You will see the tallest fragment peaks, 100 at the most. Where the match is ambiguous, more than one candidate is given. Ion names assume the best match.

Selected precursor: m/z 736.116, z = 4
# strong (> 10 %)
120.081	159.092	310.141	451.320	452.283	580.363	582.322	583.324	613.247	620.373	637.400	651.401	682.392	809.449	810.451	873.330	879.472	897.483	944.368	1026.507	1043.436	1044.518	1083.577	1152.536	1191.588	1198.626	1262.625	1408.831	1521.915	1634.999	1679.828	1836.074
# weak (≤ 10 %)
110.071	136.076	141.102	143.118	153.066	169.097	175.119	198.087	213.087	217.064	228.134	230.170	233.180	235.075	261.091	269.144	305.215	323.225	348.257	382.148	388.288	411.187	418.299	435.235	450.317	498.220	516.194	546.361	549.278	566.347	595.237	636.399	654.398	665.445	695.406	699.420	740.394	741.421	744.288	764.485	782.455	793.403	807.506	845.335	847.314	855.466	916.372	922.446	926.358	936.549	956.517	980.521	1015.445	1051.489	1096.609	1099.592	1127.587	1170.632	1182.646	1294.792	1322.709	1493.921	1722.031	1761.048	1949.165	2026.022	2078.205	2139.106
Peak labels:
ion	m/z
y1 +K[TMTpro]	451.320
y2 +W	637.400
y4 +AV	807.506
y5 +E	936.549
y12	1679.828
b1 +[TMTpro]-F	452.283
b2 +M	583.324
b3 +V	682.392
b4 +Q	810.451
b5 +S	897.483
b6 +M[Oxidation]	1044.518
b7 +F	1191.588
b8 +A	1262.625
y2-17	620.373
b5-18	879.472
b6-64	980.521
b6-18	1026.507
b7-64	1127.587
b8-64	1198.626
a3	654.398
a4	782.455
internal AP-28	141.102
internal AP	169.097
internal PD	213.087
internal SM[Oxidation]-18	217.064
internal VQ	228.134
internal SM[Oxidation]	235.075
internal ME	261.091
internal PPD	310.141
internal PPDT	411.187
internal PPDTS	498.220
internal PDTSD	516.194
internal PPDTSD	613.247
imm F	120.081
imm W	159.092
whole tag	305.215
Sequence: [TMTpro]-FMVQSM[Oxidation]FAPPDTSDMEAVWK[TMTpro]
P(correct): 0.99
Modifications: a TMTpro tag on the N-terminus, oxidation on M6 and a TMTpro tag on K20 | Elemental formula: C120[13C]14H203N25[15N]4O38S3 | Theoretical neutral mass: 2940.4357 Da | Backbone bonds with an ion: 12 of 19 | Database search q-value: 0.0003 | Taxon: Rattus norvegicus | Measured neutral mass: 2940.435 Da | Order not shown by the fragments: P9-M15, A17-V18

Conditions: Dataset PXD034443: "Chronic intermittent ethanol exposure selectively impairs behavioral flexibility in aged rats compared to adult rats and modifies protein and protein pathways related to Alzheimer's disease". The sample analysed here came from Rattus norvegicus. Conditions of this sample: material: hippocampus; time: aged (70 weeks old at start); tmt mix: ethanol gavage and water gavage rats; fraction: 8. Proteins were digested with trypsin. MS instrument: Q Exactive HF.